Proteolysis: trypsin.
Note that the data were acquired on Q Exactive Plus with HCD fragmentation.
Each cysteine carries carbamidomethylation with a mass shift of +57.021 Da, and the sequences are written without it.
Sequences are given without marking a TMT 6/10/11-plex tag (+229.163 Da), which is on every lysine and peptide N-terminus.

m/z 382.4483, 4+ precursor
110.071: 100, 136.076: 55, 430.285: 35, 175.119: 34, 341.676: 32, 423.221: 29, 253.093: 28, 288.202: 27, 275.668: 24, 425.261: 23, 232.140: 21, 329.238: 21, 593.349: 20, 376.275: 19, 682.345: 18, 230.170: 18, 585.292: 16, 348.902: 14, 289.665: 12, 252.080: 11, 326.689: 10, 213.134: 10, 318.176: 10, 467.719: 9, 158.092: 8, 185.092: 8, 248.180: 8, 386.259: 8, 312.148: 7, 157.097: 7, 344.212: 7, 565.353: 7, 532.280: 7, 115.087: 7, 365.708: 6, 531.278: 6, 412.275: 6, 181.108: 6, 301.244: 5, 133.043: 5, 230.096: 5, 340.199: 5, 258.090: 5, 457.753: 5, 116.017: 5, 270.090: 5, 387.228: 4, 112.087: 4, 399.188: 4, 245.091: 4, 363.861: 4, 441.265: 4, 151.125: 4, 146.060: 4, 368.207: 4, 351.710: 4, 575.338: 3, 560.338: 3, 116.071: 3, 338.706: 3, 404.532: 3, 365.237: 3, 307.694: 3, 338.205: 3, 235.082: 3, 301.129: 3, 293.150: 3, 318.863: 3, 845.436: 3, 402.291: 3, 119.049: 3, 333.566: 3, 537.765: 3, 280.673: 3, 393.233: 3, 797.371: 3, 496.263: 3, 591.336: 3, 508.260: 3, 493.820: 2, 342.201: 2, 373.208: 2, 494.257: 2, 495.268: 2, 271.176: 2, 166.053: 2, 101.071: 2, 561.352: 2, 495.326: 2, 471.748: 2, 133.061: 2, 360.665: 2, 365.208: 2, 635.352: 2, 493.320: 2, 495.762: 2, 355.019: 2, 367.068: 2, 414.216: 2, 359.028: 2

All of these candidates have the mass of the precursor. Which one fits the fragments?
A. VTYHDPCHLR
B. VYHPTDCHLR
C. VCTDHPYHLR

Option A, VTYHDPCHLR.

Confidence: secure, 99%
Ion assignments:
110.071  Imm-H
112.087  Imm-R-NH3
133.043  Imm-C(cam)
136.076  Imm-Y
158.092  y1-NH3
175.119  y1
213.134  y3^2
230.096  internal PC-CO
230.170  intact tag
253.093  internal HD
258.090  internal PC
271.176  y2-NH3
288.202  y2
293.150  y4^2
301.129  internal YH
301.244  a1
312.148  y7^3
329.238  b1
341.676  y5^2
365.708  b4^2
399.188  y6^2
402.291  a2
412.275  b2-H2O
414.216  b5-H2O^2
423.221  b5^2
425.261  y3
430.285  b2
467.719  y7^2
471.748  b6^2
565.353  a3
575.338  b3-H2O
585.292  y4
593.349  b3
682.345  y5
797.371  y6
845.436  b5